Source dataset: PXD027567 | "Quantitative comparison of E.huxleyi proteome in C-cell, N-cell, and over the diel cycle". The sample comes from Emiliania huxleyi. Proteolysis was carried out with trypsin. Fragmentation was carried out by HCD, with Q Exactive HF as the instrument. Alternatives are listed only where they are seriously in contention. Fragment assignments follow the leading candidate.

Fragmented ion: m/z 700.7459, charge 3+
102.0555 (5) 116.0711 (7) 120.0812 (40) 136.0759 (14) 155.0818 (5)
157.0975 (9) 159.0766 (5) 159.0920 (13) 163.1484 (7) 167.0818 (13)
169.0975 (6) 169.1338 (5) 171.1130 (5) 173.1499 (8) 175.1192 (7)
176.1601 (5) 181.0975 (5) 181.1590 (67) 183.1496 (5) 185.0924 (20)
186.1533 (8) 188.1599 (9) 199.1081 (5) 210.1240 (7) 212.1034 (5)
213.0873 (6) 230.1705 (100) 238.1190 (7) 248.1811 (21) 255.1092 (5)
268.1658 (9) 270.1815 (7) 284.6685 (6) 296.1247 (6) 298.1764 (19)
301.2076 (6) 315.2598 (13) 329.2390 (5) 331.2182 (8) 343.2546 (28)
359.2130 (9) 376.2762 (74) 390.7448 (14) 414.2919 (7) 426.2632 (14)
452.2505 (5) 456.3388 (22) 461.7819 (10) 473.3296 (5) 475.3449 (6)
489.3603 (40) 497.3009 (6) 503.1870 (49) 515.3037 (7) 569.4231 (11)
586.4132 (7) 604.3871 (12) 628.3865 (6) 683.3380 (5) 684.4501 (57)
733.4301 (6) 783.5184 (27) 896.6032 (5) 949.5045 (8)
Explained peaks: 376.2762 (y1 +K[TMT6plex]) | 489.3603 (y2 +L) | 604.3871 (y3 +D) | 733.4301 (y4 +E) | 949.5045 (y6 +SE) | 343.2546 (b1 +[TMT6plex]-L) | 456.3388 (b2 +I) | 569.4231 (b3 +I) | 684.4501 (b4 +D) | 783.5184 (b5 +V) | 896.6032 (b6 +L) | 315.2598 (a1) | 270.1815 (int VLG) | 102.0555 (imm(E)) | 230.1705 (tag ion)
Ranking:
  [TMT6plex]-LIIDVLGTPSEEDLK[TMT6plex] - firm, 99%
Modifications: a TMT 6/10/11-plex tag on the N-terminus and a TMT 6/10/11-plex tag on K15 | Chemical formula: C89[13C]8H164N18[15N]2O30 | Cleavages seen: 11 of 14 | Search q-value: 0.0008 | Precursor neutral mass: 2099.216 Da | Stretches of unproven order: G7-P9, S10-E11